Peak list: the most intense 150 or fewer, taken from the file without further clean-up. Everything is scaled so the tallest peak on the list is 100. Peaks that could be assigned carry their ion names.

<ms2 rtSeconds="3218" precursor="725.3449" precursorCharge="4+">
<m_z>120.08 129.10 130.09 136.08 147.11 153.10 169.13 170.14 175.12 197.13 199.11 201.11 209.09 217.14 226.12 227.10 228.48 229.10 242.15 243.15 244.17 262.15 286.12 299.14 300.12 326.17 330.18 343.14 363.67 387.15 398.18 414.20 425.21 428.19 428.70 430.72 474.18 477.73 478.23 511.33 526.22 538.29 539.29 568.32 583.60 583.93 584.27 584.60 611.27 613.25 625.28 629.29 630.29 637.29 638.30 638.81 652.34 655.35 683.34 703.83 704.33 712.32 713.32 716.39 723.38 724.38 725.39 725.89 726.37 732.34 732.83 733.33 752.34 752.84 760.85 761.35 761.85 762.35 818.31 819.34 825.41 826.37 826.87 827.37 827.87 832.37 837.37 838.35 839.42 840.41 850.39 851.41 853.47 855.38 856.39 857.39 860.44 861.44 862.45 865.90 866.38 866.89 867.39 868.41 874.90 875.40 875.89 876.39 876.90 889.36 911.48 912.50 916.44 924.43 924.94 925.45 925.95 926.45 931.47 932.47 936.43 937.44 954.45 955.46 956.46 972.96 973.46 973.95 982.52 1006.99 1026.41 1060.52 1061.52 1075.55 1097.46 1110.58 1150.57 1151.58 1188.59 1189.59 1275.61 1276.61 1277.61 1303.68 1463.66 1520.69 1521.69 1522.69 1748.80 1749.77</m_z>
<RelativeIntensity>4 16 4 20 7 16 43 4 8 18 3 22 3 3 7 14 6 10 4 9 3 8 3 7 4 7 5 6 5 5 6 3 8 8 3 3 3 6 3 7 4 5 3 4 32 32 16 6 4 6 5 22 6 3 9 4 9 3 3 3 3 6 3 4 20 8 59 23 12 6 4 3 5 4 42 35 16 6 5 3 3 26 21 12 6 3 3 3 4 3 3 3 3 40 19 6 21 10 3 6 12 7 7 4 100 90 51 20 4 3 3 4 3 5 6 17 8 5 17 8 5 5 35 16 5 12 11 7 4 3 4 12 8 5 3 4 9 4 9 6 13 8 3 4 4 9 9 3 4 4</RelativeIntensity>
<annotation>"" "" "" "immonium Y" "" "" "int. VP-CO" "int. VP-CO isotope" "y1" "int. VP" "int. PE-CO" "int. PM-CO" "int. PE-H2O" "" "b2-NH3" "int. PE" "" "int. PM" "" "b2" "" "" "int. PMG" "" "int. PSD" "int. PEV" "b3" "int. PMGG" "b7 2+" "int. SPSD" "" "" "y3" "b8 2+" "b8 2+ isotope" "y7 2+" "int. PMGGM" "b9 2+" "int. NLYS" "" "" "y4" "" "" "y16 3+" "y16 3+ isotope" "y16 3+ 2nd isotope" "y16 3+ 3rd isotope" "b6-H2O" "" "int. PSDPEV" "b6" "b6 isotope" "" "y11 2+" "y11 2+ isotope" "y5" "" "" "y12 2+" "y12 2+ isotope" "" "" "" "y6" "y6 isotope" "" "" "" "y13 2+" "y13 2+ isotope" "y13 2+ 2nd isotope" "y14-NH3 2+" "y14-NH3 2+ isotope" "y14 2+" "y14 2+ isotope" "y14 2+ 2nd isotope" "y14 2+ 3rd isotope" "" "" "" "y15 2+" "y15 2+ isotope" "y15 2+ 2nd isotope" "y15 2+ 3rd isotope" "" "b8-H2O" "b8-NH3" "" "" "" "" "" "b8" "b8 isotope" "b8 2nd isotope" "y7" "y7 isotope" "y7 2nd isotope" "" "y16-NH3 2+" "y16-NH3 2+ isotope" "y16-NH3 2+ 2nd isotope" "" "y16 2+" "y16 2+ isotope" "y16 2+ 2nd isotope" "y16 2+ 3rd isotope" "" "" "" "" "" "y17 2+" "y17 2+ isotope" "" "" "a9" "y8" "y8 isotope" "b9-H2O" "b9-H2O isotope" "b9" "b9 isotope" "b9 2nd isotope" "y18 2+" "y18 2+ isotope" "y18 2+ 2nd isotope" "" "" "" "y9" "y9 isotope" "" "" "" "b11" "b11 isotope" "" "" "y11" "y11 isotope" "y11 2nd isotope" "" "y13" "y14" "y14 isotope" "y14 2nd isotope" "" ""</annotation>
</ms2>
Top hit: NKSPSDPEVPVPMGGMSQEAHANLYSR (99%)
Modifications: none; Theoretical neutral mass: 2897.3436 Da; Explained intensity: 77%; Cleavages seen: 21 of 26; Taxon: Homo sapiens; Measured neutral mass: 2897.350 Da; Order not fixed by the main ion series: N1-K2, P4-D6, S17-Q18, Y25-S26

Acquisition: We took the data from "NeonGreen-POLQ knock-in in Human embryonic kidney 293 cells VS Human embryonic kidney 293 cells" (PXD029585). In terms of species, the sample is from Homo sapiens. Pull-down of endogenously NeonGreen-tagged DNA polymerase theta (Polθ) from nuclear extracts of HEK-293T knock-in cells to identify its binding partners, compared with the same beads incubated in extracts of untagged parental HEK cells. The study addresses how Polθ repairs DNA double-strand breaks in mitosis and interacts with homologous recombination proteins; three independent experiments were analysed. Recorded for this sample: strain: HEK-293T; material: nuclear extract; extract: mNeonGreen-Trap immunoprecipitation. Digestion protease: trypsin. These are HCD spectra acquired on Orbitrap Exploris 480.